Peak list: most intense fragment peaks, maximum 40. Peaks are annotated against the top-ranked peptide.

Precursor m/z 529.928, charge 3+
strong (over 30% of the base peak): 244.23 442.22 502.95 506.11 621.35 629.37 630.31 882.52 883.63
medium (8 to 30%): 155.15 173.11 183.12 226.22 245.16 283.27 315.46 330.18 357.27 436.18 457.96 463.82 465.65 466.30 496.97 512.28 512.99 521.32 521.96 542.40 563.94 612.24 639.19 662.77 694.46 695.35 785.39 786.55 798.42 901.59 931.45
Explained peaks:
244.23  y2 +PK
357.27  y3 +L
542.40  y5 +GQ
629.37  y6 +S
315.46  y6++
785.39  y8 +GV
882.52  y9 +P
442.22  y9++
506.11  y10++ +K
694.46  y13++ +M[+15.9949]DD
226.22  y2-H2O
496.97  y10-H2O++
183.12  b2-H2O
330.18  b3-H2O
173.11  a2
Shortlist:
  EAM[+15.9949]DDKPGVSGQLPK 0.99
Theoretical neutral mass: 1586.7610 Da; Protein's organism: Homo sapiens

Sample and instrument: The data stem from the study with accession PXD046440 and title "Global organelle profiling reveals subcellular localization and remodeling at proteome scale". Species listed for the study: Homo sapiens and Human coronavirus OC43. The sample: strain: HEK293; material: cells. Proteins were digested with trypsin. Mass spectrometer: Orbitrap Fusion Lumos. Fragmentation method: HCD. Fragment tolerance: 0.5 m/z.